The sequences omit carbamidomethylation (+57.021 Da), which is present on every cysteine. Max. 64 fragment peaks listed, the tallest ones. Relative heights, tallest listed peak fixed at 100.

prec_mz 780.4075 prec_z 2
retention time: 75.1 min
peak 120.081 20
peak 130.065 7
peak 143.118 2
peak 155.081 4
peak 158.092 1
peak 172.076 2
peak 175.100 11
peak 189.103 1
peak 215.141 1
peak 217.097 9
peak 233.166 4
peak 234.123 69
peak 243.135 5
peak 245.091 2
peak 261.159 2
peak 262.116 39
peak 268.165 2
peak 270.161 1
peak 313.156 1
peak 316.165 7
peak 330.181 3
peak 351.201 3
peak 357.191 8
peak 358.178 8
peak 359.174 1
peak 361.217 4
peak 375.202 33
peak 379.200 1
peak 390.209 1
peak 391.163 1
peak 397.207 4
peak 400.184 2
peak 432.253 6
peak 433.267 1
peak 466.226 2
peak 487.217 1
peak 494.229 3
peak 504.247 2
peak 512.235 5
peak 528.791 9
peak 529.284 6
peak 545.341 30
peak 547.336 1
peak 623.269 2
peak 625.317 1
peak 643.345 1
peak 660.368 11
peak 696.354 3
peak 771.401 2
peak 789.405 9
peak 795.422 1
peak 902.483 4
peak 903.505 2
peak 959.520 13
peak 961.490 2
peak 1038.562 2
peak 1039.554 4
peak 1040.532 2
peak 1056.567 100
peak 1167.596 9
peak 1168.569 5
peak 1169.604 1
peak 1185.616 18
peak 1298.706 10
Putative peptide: NFIEPGLEDLAVSR (confident)
Modified residues: none
Chemical formula: C69H110N18O23
Calculated mass: 1558.7991 Da
Precursor mass error: +0.8 ppm
Cleavages seen: 10 of 13
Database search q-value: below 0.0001
From protein: Methionine--tRNA ligase (metG, P67580)
Observed mass: 1558.800 Da
Residues whose order the peaks leave open: N1-F2, V12-R14
Annotation:
peak 120.081 20 <immonium F>
peak 130.065 7 <?>
peak 143.118 2 <?>
peak 155.081 4 <internal PG>
peak 158.092 1 <y1-NH3>
peak 172.076 2 <?>
peak 175.100 11 <?>
peak 189.103 1 <?>
peak 215.141 1 <internal IE-CO>
peak 217.097 9 <?>
peak 233.166 4 <internal FI-CO>
peak 234.123 69 <a2>
peak 243.135 5 <internal IE>
peak 245.091 2 <b2-NH3>
peak 261.159 2 <internal FI>
peak 262.116 39 <b2>
peak 268.165 2 <internal PGL>
peak 270.161 1 <?>
peak 313.156 1 <?>
peak 316.165 7 <?>
peak 330.181 3 <?>
peak 351.201 3 <?>
peak 357.191 8 <b3-H2O>
peak 358.178 8 <b3-NH3>
peak 359.174 1 <?>
peak 361.217 4 <y3>
peak 375.202 33 <b3>
peak 379.200 1 <?>
peak 390.209 1 <?>
peak 391.163 1 <?>
peak 397.207 4 <internal IEPG>
peak 400.184 2 <?>
peak 432.253 6 <y4>
peak 433.267 1 <?>
peak 466.226 2 <?>
peak 487.217 1 <b4-NH3>
peak 494.229 3 <?>
peak 504.247 2 <b4>
peak 512.235 5 <internal PGLED>
peak 528.791 9 <y10++>
peak 529.284 6 <?>
peak 545.341 30 <y5>
peak 547.336 1 <?>
peak 623.269 2 <?>
peak 625.317 1 <internal PGLEDL>
peak 643.345 1 <y6-NH3>
peak 660.368 11 <y6>
peak 696.354 3 <?>
peak 771.401 2 <b7>
peak 789.405 9 <y7>
peak 795.422 1 <?>
peak 902.483 4 <y8>
peak 903.505 2 <?>
peak 959.520 13 <y9>
peak 961.490 2 <?>
peak 1038.562 2 <y10-H2O>
peak 1039.554 4 <y10-NH3>
peak 1040.532 2 <?>
peak 1056.567 100 <y10>
peak 1167.596 9 <y11-H2O>
peak 1168.569 5 <y11-NH3>
peak 1169.604 1 <?>
peak 1185.616 18 <y11>
peak 1298.706 10 <y12>

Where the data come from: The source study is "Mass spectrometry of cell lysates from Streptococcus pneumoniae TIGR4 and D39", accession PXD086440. The study's record names Streptococcus pneumoniae TIGR4 and Streptococcus pneumoniae D39. The protease here was trypsin. The instrument was Q Exactive HF.